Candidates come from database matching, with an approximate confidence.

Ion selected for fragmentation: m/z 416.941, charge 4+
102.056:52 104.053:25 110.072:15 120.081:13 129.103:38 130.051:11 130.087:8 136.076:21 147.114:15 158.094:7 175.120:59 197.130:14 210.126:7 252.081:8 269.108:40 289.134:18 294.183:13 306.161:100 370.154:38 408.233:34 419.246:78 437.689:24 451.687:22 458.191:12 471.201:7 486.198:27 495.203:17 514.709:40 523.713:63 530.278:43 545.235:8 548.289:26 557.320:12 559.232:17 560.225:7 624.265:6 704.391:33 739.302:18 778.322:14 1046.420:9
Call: MHFAHDYSGAEIMR
Estimated confidence: 0.99
Modifications: none; Elemental formula: C72H105N21O21S2; Theoretical neutral mass: 1663.7235 Da; Cleavages seen: 9 of 13; Neutral mass: 1663.735 Da; Residues the ladder does not order: M1-H2, F3-D6
Peaks accounted for:
102.056: immonium E
104.053: immonium M
110.072: immonium H
120.081: immonium F
136.076: immonium Y
158.094: y1-NH3
175.120: y1
210.126: y3++
269.108: b2
289.134: y2-NH3
306.161: y2
370.154: b6++
419.246: y3
451.687: b7++
471.201: internal FAHD
486.198: b8-H2O++
495.203: b8++
514.709: b9-H2O++
523.713: b9++
530.278: y4-H2O
548.289: y4
559.232: b10++
739.302: b6
1046.420: b9

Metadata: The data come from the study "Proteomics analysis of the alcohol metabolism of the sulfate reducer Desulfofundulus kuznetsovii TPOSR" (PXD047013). Species sampled: Desulfofundulus sp. TPOSR. Conditions of this sample: strain: TPOSR (DSM 110707); genome: GCF_011393055.1; material: cells; treatment: methanol (20 mM) as electron donor; time: mid-exponential phase. Digest: trypsin. Acquisition: HCD on Orbitrap Exploris 480.